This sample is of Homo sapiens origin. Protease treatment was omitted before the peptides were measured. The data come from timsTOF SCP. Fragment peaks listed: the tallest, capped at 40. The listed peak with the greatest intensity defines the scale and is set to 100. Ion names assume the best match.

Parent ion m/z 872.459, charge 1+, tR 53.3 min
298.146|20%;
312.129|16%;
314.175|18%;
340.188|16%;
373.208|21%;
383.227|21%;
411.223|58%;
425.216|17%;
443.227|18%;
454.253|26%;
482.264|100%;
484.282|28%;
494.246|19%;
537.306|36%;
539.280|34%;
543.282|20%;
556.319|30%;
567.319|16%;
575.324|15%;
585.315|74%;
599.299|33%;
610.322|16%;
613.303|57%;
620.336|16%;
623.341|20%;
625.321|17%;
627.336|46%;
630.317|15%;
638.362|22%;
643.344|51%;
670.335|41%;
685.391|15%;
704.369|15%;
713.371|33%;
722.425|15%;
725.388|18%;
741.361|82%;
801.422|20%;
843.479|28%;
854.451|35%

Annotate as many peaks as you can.
y6 = 575.32; y7 +E = 704.37; y8 +P = 801.42; b3 +APE = 298.15; b4 +L = 411.22; b5 +A = 482.26; b6 +M = 613.30; b7 +G = 670.34; b8 +A = 741.36; a4 = 383.23; a6 = 585.32; a8 = 713.37; precursor-H2O = 854.45; internal ELA = 314.18; internal PEL = 340.19

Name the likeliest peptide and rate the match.
APELAMGAL, probability 99%